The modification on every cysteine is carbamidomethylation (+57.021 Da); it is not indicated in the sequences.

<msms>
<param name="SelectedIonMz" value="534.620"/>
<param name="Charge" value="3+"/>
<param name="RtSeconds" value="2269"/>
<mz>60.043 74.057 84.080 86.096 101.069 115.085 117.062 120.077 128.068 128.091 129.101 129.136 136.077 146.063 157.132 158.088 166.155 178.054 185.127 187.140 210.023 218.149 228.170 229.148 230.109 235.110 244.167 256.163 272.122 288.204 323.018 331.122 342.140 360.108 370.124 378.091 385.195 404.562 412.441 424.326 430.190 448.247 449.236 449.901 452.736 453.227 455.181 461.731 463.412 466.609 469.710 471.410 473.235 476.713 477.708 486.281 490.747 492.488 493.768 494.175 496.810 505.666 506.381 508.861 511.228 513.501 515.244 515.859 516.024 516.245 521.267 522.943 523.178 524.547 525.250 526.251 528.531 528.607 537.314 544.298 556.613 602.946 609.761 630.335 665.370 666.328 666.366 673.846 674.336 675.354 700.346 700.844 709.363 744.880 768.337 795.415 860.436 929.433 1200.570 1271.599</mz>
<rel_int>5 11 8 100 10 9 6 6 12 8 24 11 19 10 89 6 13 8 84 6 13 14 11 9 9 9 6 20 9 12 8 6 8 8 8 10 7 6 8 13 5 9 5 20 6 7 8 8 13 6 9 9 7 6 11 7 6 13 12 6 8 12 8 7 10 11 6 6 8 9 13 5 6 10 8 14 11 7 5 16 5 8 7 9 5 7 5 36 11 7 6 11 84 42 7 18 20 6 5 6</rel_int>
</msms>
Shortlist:
1. LAASGDVKPSDITEAK, 99%
Molecular formula: C68H116N18O26
Calculated mass: 1600.8308 Da
Intensity explained: 48%
Bonds covered: 9 of 15
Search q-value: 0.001
Source protein: Adhesin (znuA, I3R775)
Protein positions: 252-267
Taxon: Haloferax mediterranei
Observed mass: 1600.838 Da
Specificity: one end was not made by the enzyme
Labelled peaks: imm S (60.043), imm K-NH3 (84.080), imm L/I (86.096), y1-H2O+ (129.101), a2+ (157.132), b2+ (185.127), y2+ (218.149), a3+ (228.170), b3+ (256.163), int(GDV) (272.122), int(ASGD) (331.122), y4+ (448.247), b6+ (515.244), b11++ (521.267), precursor-H2O+++ (528.607), y10++ (544.298), y12++ (630.335), y13++ (673.846), y14-H2O++ (700.346), y14-NH3++ (700.844), y14++ (709.363), y15++ (744.880), y8+ (860.436)

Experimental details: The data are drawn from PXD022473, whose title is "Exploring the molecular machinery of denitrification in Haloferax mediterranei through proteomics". Material from Haloferax mediterranei ATCC 33500 was analysed. The sample: strain: R-4 (ATCC 33500); material: membrane fraction (detergent micelles); genotype: wild type; treatment: anaerobic with 50 mM nitrate (denitrifying); time: 6 days anaerobic incubation; medium: 20% salt water with 0.5% yeast extract; extract: Triton X-100 solubilised membrane proteins; method: reversed-phase peptide LC, positive ESI QTOF, Auto MS/MS. Protein cleavage by trypsin. Peptides were fragmented with CID.